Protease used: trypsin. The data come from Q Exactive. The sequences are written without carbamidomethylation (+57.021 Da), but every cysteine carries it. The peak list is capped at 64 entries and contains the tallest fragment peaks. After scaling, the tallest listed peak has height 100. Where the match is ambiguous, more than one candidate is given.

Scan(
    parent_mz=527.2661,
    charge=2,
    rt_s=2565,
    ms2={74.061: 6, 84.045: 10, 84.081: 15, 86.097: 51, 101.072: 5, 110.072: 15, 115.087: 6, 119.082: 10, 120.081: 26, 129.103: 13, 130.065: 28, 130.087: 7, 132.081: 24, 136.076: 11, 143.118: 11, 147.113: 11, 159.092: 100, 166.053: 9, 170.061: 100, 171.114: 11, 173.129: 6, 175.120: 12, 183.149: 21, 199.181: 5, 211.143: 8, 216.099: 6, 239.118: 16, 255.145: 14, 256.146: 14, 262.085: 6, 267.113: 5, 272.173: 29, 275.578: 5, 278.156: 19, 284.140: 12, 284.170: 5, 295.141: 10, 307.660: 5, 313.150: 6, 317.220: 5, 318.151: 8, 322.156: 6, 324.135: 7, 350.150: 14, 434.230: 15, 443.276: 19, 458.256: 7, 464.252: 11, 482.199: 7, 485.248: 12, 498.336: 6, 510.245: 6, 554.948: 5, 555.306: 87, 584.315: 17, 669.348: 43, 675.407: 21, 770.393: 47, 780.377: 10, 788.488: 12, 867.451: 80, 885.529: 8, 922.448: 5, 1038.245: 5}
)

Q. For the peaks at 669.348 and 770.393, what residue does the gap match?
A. For a gap of 101.045, the match is threonine (T), with residue mass 101.048.

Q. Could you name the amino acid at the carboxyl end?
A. Arginine (R)

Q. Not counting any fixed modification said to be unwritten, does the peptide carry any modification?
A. No, there is none to report.

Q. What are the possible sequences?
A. WPTNPWPR
P(correct): 99%

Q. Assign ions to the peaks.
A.
74.06 T immonium
159.09 W immonium
175.12 y1
216.10 int TN
255.15 y2-17
256.15 a2
272.17 y2
278.16 y4(2+)
284.14 b2
295.14 int PTN-18
313.15 int PTN
434.23 y7(2+)
458.26 y3
482.20 b4-17
555.31 y4
669.35 y5
770.39 y6
867.45 y7

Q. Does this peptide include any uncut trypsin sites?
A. Zero missed sites.